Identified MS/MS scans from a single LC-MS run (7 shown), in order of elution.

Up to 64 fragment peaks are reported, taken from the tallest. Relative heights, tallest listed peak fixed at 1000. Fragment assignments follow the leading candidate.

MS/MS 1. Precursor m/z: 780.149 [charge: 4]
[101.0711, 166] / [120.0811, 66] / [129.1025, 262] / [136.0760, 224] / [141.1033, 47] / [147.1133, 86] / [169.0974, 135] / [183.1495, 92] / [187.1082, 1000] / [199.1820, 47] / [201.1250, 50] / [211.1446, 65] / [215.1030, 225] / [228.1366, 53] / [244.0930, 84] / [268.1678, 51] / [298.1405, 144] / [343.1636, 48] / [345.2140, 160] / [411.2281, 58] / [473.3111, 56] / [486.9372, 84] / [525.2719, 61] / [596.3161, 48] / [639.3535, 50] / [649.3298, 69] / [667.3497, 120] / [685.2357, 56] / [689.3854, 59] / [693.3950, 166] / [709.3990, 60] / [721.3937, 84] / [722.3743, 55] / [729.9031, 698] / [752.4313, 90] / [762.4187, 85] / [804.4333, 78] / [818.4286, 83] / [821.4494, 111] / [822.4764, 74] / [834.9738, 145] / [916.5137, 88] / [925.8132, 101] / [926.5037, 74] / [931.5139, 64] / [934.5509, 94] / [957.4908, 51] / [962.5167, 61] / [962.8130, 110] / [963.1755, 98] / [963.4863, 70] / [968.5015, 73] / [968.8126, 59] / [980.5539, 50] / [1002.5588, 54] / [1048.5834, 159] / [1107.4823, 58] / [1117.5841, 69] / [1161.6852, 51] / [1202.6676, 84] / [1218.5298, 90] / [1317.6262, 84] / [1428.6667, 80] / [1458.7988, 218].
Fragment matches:
| m/z | ion |
|---|---|
| 147.11 | y(1) +K |
| 345.21 | y(3) +PT |
| 473.31 | y(4) +K |
| 693.40 | y(6) +GY |
| 821.45 | y(7) +Q |
| 411.23 | y(7)(2+) |
| 934.55 | y(8) +L |
| 1048.58 | y(9) +N |
| 1161.69 | y(10) +I |
| 1458.80 | y(13) +PAE |
| 729.90 | y(13)(2+) |
| 486.94 | y(13)(3+) |
| 834.97 | y(15)(2+) +PI |
| 916.51 | y(16)(2+) +Y |
| 980.55 | y(17)(2+) +K |
| 925.81 | y(24)(3+) |
| 968.50 | y(25)(3+) +Q |
| 215.10 | b(2) +DV |
| 343.16 | b(3) +Q |
| 957.49 | b(25)(3+) |
| 129.10 | y(1)-H2O |
| 804.43 | y(7)-NH3 |
| 721.39 | y(13)-NH3(2+) |
| 187.11 | a(2) |
| 141.10 | int PA-CO |
| 169.10 | int PA |
| 183.15 | int PI-CO |
| 211.14 | int PI |
| 228.14 | int VQ |
| 244.09 | int QD |
| 298.14 | int PAE |
| 525.27 | int PAEIN |
| 101.07 | imm. Q |
| 136.08 | imm. Y |
Candidate peptides:
#1 DVQDDDLDLEKYPIPAEINLQGYKPTK (confidence 0.99)
Elemental formula: C139H217N33O48
Monoisotopic mass: 3116.5554 Da
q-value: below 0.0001
Precursor neutral mass: 3116.567 Da

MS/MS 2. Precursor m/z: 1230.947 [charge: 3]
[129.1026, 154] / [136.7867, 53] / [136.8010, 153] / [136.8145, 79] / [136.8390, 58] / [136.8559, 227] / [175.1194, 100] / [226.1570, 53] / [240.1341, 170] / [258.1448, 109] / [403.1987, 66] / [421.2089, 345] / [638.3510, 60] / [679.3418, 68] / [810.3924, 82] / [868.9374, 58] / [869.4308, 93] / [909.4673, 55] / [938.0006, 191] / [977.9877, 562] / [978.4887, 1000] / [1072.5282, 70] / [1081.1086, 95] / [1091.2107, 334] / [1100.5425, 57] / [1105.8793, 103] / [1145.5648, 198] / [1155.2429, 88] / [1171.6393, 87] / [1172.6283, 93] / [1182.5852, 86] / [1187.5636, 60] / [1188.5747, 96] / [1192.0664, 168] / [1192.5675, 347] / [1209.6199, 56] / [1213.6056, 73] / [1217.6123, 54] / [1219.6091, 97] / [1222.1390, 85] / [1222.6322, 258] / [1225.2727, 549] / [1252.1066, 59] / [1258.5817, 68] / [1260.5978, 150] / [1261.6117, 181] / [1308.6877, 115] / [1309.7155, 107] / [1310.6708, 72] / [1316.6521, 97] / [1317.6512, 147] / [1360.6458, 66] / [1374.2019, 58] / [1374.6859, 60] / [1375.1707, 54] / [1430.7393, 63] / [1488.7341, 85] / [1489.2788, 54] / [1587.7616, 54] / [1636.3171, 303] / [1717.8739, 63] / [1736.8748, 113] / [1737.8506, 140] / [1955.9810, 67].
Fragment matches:
| m/z | ion |
|---|---|
| 679.34 | y(7) |
| 810.39 | y(8) +M |
| 909.47 | y(9) +V |
| 1072.53 | y(10) +Y |
| 1187.56 | y(11) +D |
| 1258.58 | y(12) +A |
| 977.99 | y(18)(2+) |
| 1192.07 | y(22)(2+) |
| 1260.60 | y(23)(2+) +H |
| 258.14 | b(2) +EK |
| 421.21 | b(3) +Y |
| 1171.64 | b(10) |
| 1308.69 | b(11) +H |
| 1736.87 | b(15) |
| 868.94 | b(15)(2+) |
| 129.10 | y(1)-H2O |
| 240.13 | b(2)-H2O |
| 403.20 | b(3)-H2O |
| 1225.27 | precursor-NH3(3+) |
| 638.35 | int PNAELL |
| 978.49 | y(18)(2+) 13C |
| 1192.57 | y(22)(2+) 13C |
Candidate peptides:
#1 EKYPNAELLIHPESDPKLQETADYVMSTGGMVK (confidence 0.90)
Elemental formula: C162H256N40O54S2
Monoisotopic mass: 3689.7957 Da
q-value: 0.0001
Precursor neutral mass: 3689.819 Da

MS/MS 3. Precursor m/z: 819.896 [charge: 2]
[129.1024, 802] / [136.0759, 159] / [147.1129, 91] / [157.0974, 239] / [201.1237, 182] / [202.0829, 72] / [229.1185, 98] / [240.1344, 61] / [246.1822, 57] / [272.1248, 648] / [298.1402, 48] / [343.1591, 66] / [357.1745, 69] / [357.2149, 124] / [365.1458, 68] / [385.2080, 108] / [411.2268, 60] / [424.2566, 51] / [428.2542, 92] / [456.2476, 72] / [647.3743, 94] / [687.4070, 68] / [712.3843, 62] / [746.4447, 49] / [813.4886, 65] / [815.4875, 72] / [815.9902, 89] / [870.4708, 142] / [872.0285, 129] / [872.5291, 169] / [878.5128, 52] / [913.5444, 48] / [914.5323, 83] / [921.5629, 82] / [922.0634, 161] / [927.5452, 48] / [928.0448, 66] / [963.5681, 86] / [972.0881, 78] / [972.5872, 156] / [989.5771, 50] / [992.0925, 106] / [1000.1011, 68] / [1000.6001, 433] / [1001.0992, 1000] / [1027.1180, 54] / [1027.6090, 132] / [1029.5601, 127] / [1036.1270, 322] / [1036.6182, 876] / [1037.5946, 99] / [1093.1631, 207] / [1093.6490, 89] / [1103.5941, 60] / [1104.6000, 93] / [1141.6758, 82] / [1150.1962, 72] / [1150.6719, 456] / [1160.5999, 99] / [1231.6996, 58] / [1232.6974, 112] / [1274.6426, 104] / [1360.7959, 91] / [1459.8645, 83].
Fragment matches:
| m/z | ion |
|---|---|
| 147.11 | y(1) +K |
| 687.41 | y(6) |
| 914.53 | y(8) +NL |
| 1029.56 | y(9) +D |
| 1160.60 | y(10) +M |
| 1274.64 | y(11) +N |
| 202.08 | b(2) +NS |
| 365.15 | b(3) +Y |
| 129.10 | y(1)-H2O |
| 136.08 | imm. Y |
Candidate peptides:
#1 NSYNMDNLENALLK (confidence 0.90)
Elemental formula: C69H111N19O25S
Monoisotopic mass: 1637.7719 Da
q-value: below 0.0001
Precursor neutral mass: 1637.777 Da
Probable second peptide in the scan: GVDLAGTVLAVVKKDEIVSGKEVK (3+, m/z 818.82): b(2) 157.10, y(2) 246.18, b(3) 272.12, b(4) 385.21, b(5) 456.25, y(6) 647.37, y(7) 746.44, y(10) 1103.59, y(11) 1231.70

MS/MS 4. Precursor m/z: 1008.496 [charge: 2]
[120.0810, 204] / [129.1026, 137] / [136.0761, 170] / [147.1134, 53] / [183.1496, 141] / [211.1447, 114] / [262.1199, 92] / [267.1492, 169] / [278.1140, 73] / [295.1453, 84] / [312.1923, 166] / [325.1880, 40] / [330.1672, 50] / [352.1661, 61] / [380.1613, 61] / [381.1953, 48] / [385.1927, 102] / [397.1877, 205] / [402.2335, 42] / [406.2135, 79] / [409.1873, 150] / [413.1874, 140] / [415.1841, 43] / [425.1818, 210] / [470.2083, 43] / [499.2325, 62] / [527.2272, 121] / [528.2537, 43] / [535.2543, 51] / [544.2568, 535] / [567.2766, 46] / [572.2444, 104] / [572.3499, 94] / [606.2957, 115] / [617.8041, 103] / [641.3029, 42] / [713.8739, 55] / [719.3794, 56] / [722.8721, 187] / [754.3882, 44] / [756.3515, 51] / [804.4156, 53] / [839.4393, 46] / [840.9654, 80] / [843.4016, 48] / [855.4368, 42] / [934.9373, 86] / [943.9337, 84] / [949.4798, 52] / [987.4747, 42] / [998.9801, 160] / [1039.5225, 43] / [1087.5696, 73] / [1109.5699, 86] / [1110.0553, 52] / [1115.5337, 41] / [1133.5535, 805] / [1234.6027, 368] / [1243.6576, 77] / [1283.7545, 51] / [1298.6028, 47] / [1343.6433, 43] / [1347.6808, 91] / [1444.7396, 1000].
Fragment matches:
| m/z | ion |
|---|---|
| 147.11 | y(1) +K |
| 406.21 | y(4) +GMA |
| 535.25 | y(5) +E |
| 606.30 | y(6) +A |
| 719.38 | y(7) +I |
| 949.48 | y(9) +TE |
| 1133.55 | y(11) +PS |
| 567.28 | y(11)(2+) |
| 1234.60 | y(12) +T |
| 617.80 | y(12)(2+) |
| 1347.68 | y(13) +I |
| 1444.74 | y(14) +P |
| 722.87 | y(14)(2+) |
| 295.15 | b(2) +FF |
| 352.17 | b(3) +G |
| 409.19 | b(4) +G |
| 129.10 | y(1)-H2O |
| 1115.53 | y(11)-H2O |
| 713.87 | y(14)-H2O(2+) |
| 267.15 | a(2) |
| 381.20 | a(4) |
| 183.15 | int PI-CO |
| 211.14 | int PI |
| 262.12 | int FGG |
| 278.11 | int GGY |
| 312.19 | int PIT |
| 415.18 | int PSTE |
| 425.18 | int FGGY |
| 120.08 | imm. F |
| 136.08 | imm. Y |
Candidate peptides:
#1 FFGGYPITPSTEIAEGMAK (confidence 0.99)
Elemental formula: C93H138N20O28S
Monoisotopic mass: 2014.9710 Da
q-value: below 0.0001
Precursor neutral mass: 2014.977 Da

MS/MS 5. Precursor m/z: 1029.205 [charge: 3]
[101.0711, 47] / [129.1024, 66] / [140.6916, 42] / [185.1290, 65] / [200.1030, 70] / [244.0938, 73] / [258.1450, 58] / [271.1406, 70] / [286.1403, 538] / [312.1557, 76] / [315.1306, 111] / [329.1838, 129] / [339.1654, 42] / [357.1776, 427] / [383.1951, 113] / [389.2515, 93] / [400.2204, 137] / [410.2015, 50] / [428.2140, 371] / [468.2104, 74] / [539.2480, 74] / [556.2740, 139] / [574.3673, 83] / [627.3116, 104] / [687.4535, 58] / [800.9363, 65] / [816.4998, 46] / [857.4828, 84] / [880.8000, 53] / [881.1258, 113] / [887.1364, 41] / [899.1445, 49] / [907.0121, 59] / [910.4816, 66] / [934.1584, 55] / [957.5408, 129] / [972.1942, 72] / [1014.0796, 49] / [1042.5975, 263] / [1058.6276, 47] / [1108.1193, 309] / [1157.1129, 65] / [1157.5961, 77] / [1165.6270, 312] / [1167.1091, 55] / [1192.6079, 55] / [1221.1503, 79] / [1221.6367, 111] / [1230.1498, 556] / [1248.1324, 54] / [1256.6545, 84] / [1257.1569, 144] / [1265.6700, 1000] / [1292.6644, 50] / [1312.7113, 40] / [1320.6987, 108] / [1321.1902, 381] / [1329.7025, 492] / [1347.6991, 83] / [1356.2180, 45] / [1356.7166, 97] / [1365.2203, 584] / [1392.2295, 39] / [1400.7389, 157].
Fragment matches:
| m/z | ion |
|---|---|
| 389.25 | y(3) +NKK |
| 574.37 | y(5) +GK |
| 687.45 | y(6) +L |
| 816.50 | y(7) +E |
| 1058.63 | y(9) +LE |
| 800.94 | y(13)(2+) |
| 857.48 | y(14)(2+) +I |
| 907.01 | y(15)(2+) +V |
| 957.54 | y(16)(2+) +T |
| 1014.08 | y(17)(2+) +L |
| 1042.60 | y(18)(2+) +G |
| 1108.12 | y(19)(2+) +M |
| 1165.63 | y(20)(2+) +D |
| 1230.15 | y(21)(2+) +E |
| 1265.67 | y(22)(2+) +A |
| 1329.70 | y(23)(2+) +Q |
| 1365.22 | y(24)(2+) +A |
| 1400.74 | y(25)(2+) +A |
| 934.16 | y(25)(3+) |
| 286.14 | b(3) +GDL |
| 357.18 | b(4) +A |
| 428.21 | b(5) +A |
| 556.27 | b(6) +Q |
| 627.31 | b(7) +A |
| 129.10 | y(1)-H2O |
| 1157.11 | y(20)-NH3(2+) |
| 1221.15 | y(21)-H2O(2+) |
| 1221.64 | y(21)-NH3(2+) |
| 1256.65 | y(22)-H2O(2+) |
| 1257.16 | y(22)-NH3(2+) |
| 1320.70 | y(23)-H2O(2+) |
| 1321.19 | y(23)-NH3(2+) |
| 1356.22 | y(24)-H2O(2+) |
| 1356.72 | y(24)-NH3(2+) |
| 1392.23 | y(25)-NH3(2+) |
| 339.17 | b(4)-H2O |
| 410.20 | b(5)-H2O |
| 539.25 | b(6)-NH3 |
| 258.15 | a(3) |
| 329.18 | a(4) |
| 400.22 | a(5) |
| 185.13 | int LA |
| 200.10 | int AQ |
| 271.14 | int AAQ |
| 101.07 | imm. Q |
Candidate peptides:
#1 GDLAAQAEDMGLTVIRQEELEELGKNKK (confidence 0.99)
Elemental formula: C130H221N37O47S
Monoisotopic mass: 3084.5761 Da
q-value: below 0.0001
Precursor neutral mass: 3084.593 Da

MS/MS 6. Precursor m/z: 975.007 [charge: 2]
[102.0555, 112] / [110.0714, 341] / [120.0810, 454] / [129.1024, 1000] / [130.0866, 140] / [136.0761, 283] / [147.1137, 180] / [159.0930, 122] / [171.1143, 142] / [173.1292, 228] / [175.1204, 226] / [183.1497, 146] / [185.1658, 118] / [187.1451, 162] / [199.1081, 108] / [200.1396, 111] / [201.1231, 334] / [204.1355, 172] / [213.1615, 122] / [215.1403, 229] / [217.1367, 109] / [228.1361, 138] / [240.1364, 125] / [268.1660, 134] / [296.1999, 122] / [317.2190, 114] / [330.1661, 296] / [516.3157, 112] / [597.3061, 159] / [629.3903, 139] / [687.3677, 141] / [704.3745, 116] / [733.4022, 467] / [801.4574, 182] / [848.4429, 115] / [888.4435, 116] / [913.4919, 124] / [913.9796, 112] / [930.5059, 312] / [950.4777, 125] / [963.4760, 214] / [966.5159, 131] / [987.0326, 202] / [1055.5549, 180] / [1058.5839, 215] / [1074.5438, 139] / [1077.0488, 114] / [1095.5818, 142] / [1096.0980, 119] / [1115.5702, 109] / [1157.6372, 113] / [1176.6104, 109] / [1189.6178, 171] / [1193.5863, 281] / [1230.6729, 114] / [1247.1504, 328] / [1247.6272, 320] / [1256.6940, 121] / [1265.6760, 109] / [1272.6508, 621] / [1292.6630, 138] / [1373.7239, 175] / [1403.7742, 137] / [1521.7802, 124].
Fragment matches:
| m/z | ion |
|---|---|
| 175.12 | y(1) +R |
| 733.40 | y(6) |
| 848.44 | y(7) +D |
| 963.48 | y(8) +D |
| 1272.65 | y(11) +PIV |
| 1373.72 | y(12) +T |
| 687.37 | y(12)(2+) |
| 215.14 | b(2) +TI |
| 330.17 | b(3) +D |
| 187.15 | a(2) |
| 966.52 | precursor-NH3(2+) |
| 120.08 | imm. F |
| 136.08 | imm. Y |
Candidate peptides:
#1 TIDVFTPIVDDPYLQGR (confidence 0.90)
Elemental formula: C89H137N21O28
Monoisotopic mass: 1947.9942 Da
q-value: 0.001
Precursor neutral mass: 1947.999 Da

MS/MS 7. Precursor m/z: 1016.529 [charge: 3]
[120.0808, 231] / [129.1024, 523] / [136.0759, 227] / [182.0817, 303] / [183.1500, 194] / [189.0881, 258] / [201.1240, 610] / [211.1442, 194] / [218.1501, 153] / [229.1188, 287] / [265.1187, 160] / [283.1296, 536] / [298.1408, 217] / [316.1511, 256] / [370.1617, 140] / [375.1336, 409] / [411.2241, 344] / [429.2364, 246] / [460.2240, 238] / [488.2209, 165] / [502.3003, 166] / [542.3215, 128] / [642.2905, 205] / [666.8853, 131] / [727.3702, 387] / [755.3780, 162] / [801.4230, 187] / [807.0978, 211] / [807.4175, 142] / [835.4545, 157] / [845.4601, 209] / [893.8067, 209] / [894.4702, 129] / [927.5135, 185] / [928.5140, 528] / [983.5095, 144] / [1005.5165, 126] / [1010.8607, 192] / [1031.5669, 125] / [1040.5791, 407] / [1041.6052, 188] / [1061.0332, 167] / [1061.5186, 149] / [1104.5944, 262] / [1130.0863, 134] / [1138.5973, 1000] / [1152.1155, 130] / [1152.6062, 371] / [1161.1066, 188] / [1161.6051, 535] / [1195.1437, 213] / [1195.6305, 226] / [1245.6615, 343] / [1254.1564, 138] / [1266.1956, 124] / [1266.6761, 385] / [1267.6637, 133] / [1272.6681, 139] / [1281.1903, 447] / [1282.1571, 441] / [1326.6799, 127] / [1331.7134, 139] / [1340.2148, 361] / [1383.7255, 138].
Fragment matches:
| m/z | ion |
|---|---|
| 182.08 | y(1) +Y |
| 283.13 | y(2) +T |
| 370.16 | y(3) +S |
| 727.37 | y(6) +PLF |
| 1061.03 | y(17)(2+) |
| 229.12 | b(2) +DI |
| 316.15 | b(3) +S |
| 429.24 | b(4) +L |
| 542.32 | b(5) +L |
| 927.51 | b(8) +KEQ |
| 1161.11 | b(19)(2+) |
| 265.12 | y(2)-H2O |
| 298.14 | b(3)-H2O |
| 411.22 | b(4)-H2O |
| 201.12 | a(2) |
| 1010.86 | precursor-NH3(3+) |
| 120.08 | imm. F |
| 136.08 | imm. Y |
Candidate peptides:
#1 DISLLKEQIKYLEDEFNKNPLFSTY (confidence 0.90)
Elemental formula: C141H215N31O44
Monoisotopic mass: 3046.5539 Da
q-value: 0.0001
Precursor neutral mass: 3046.565 Da

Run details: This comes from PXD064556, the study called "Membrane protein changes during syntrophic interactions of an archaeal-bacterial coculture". The study's record names Nitratidesulfovibrio vulgaris str. Hildenborough and Methanococcus maripaludis S2. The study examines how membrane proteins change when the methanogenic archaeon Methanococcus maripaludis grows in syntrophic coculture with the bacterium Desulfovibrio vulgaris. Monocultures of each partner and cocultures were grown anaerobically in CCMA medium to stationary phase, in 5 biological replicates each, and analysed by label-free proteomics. Experimental condition: treatment: monoculture; material: whole cells; medium: CCMA medium, anaerobic, 37 °C; time: stationary phase. The protease used was trypsin. Instrument: Orbitrap Exploris 480; fragmentation: HCD.